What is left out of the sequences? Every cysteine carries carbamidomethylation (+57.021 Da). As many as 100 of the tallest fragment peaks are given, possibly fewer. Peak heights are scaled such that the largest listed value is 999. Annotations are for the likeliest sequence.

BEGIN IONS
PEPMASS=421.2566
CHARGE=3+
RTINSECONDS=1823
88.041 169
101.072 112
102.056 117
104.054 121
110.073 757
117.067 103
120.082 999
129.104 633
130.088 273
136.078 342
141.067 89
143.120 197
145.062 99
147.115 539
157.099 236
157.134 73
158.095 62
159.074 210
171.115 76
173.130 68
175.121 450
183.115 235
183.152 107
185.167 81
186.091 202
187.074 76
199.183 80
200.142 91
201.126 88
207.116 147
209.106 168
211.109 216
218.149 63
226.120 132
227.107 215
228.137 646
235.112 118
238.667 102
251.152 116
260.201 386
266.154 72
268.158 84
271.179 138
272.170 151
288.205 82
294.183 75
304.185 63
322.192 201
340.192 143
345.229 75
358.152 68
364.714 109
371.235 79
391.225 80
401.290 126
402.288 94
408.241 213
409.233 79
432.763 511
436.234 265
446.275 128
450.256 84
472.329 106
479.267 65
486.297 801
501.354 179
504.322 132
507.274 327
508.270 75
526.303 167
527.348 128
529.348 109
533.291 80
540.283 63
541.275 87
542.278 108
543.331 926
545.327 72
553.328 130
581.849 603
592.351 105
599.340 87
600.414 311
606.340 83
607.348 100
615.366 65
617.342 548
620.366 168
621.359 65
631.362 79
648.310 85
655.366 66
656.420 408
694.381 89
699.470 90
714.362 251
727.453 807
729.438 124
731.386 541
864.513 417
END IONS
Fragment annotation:
mz,ion
175.121,y1 +R
288.205,y2 +L
345.229,y3 +G
446.275,y4 +T
543.331,y5 +P
272.170,y5^2+
656.420,y6 +L
727.453,y7 +A
864.513,y8 +H
432.763,y8^2+
553.328,y11^2+ +GAL
581.849,y12^2+ +G
157.099,b2 +VG
268.158,b6^2+
606.340,b7 +A
158.095,y1-NH3
271.179,y2-NH3
526.303,y5-NH3
450.256,b10-H2O^2+
129.104,a2
186.091,int(GGA)
322.192,int(ALH)
110.073,immonium H
Proposed sequence: VGGALHALPTGLR - 0.99
Mods: none
Matched intensity: 36%
Bond coverage: 10 of 12
Protein match: Protoporphyrinogen oxidase (PPOX, P50336)
Protein positions: 101-113
Species: Homo sapiens
Neutral mass: 1260.748 Da
Peptide ends: one end was not made by the enzyme
Stretches of unproven order: G3-L5

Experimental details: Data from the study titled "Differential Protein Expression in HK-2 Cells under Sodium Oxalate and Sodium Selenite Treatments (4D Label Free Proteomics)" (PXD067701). Sample: Homo sapiens. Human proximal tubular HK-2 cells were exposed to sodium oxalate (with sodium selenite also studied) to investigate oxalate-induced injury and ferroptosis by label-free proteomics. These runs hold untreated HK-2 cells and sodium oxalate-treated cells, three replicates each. Sample details: strain: HK-2; material: cells. Protease: trypsin. For these measurements the instrument was Q Exactive and fragmentation was done by HCD.